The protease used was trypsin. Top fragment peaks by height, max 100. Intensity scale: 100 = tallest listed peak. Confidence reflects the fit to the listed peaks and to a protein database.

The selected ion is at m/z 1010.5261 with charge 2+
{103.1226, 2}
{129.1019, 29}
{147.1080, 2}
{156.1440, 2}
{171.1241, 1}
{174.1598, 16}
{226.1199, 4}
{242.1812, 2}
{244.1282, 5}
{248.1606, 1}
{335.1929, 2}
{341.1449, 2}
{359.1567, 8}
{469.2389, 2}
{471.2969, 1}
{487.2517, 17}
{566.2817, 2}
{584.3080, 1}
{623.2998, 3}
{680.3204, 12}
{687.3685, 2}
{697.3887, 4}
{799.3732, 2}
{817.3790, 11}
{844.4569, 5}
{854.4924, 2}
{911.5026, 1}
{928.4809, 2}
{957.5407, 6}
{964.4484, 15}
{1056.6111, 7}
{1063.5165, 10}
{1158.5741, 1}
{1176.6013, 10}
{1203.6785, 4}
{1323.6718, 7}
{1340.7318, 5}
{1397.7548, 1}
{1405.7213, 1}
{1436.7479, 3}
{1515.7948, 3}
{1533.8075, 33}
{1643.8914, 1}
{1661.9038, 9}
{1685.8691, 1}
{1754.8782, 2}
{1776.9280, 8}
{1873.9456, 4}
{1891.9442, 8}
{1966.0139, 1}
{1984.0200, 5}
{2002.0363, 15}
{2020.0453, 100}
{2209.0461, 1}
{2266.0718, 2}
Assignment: KDDKPLFLVFHGGSGSSTK (0.99)
Precursor mass error: -2.4 ppm
Bond coverage: 16 of 18
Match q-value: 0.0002
Measured neutral mass: 2019.038 Da
Residues the ladder does not order: S14-S16
Ions assigned: 129.10: y1-18, 226.12: b2-18, 244.13: b2, 248.16: y2, 335.19: y3, 341.14: b3-18, 359.16: b3, 469.24: b4-18, 471.30: internal PLFL, 487.25: b4, 566.28: y6, 584.31: b5, 623.30: y7, 680.32: y8, 697.39: b6, 799.37: y9-18, 817.38: y9, 844.46: b7, 957.54: b8, 964.45: y10, 1056.61: b9, 1063.52: y11, 1176.60: y12, 1203.68: b10, 1323.67: y13, 1340.73: b11, 1397.75: b12, 1436.75: y14, 1515.79: y15-18, 1533.81: y15, 1643.89: y16-18, 1661.90: y16, 1685.87: b16, 1754.88: b17-18, 1776.93: y17, 1873.95: b18, 1891.94: y18, 2020.05: prec